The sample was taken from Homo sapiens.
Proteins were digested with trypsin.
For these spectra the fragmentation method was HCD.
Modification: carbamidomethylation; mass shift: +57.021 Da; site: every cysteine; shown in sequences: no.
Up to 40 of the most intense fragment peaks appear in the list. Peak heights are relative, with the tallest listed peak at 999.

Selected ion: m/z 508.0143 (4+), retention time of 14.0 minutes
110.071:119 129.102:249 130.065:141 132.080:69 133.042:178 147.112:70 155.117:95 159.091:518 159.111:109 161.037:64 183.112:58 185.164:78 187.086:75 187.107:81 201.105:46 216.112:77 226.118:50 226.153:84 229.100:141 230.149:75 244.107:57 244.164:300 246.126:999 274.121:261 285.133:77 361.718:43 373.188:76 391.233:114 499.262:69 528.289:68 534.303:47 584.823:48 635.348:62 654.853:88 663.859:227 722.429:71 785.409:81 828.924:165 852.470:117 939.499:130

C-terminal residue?
Lysine, symbol K.

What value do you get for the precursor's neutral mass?
The neutral mass is 2028.028 Da, from (m/z − 1.00728) × 4.

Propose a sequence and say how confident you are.
CLVSGWGTTKSPQVHFPK
Probability correct: 0.99

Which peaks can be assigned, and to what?
a2 at 246.126; imm. W at 159.091; y2 at 244.164; b2 at 274.121; y1-H2O at 129.102; y12 2+ at 663.859; a1 at 133.042; y15 2+ at 828.924; y8 at 939.499; imm. H at 110.071; y7 at 852.470; y3 at 391.233; internal VS-CO at 159.111; y12-H2O 2+ at 654.853; y2-H2O at 226.153; internal VS at 187.107; y14 2+ at 785.409; internal HF at 285.133; internal GW-CO at 216.112; b3 at 373.188; internal TK at 230.149; y1 at 147.112; y4 at 528.289; y11 2+ at 635.348; internal GW at 244.107; internal PQ at 226.118; y10 2+ at 584.823; y9 2+ at 534.303